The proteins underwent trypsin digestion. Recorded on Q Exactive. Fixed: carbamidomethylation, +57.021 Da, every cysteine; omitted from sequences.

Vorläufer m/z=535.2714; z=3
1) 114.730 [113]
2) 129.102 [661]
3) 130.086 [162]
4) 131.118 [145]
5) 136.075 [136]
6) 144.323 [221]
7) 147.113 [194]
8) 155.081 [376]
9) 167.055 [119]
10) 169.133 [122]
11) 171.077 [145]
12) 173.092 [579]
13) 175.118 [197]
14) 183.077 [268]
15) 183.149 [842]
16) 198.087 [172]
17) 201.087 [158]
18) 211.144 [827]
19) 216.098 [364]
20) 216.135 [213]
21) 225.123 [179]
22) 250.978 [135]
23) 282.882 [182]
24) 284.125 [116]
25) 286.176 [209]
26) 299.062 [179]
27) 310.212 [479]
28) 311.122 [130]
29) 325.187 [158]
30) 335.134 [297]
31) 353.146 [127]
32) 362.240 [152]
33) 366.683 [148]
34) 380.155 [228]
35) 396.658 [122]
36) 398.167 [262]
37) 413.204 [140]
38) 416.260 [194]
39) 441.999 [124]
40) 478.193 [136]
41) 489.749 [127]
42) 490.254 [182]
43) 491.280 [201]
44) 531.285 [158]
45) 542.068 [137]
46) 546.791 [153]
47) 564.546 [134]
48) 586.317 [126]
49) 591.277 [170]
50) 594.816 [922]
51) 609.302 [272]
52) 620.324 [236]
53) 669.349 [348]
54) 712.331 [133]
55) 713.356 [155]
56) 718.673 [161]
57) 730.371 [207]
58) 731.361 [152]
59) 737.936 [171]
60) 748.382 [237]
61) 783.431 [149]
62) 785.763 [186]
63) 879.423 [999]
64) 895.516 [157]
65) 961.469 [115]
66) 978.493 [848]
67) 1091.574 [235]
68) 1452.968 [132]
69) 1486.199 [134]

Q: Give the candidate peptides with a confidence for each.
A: EATNPLVMQEESKK (confidence 99%)

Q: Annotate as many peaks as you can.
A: 129.102 y1-H2O; 130.086 y1-NH3; 147.113 y1; 173.092 a2; 183.077 b2-H2O; 201.087 b2; 284.125 b3-H2O; 310.212 int(PLV); 325.187 int(NPL); 362.240 y3; 398.167 b4-H2O; 489.749 y8++; 491.280 y4; 594.816 y10++; 620.324 y5; 730.371 y6-H2O; 731.361 y6-NH3; 748.382 y6; 879.423 y7; 961.469 y8-NH3; 978.493 y8; 1091.574 y9

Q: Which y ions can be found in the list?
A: y1, y3, y4, y5, y6, y7, y8, y9 and y10.

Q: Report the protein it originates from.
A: Protein disulfide-isomerase (PDIA3, A0A671XUZ4), residues 476 to 489.

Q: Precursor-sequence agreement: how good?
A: Theoretical m/z = 535.2714, thus error = 0.0 ppm.

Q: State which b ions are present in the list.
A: b2.